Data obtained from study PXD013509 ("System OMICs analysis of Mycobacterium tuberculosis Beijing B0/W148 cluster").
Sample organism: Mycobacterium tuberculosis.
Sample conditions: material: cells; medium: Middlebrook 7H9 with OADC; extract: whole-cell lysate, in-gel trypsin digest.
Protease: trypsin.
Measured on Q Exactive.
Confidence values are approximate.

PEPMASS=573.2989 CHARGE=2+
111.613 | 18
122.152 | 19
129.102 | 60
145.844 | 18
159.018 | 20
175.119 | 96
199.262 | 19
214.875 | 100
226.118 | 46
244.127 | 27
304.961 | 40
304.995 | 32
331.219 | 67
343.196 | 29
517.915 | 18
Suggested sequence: DKVIDEDRR
Probability: 98%
Calculated mass: 1144.5836 Da | Share of listed intensity explained: 44% | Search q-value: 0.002 | Order not shown by the fragments: D1-K2, I4-D7
Explained peaks: 175.119 = y1; 226.118 = b2-H2O; 244.127 = b2; 331.219 = y2; 343.196 = b3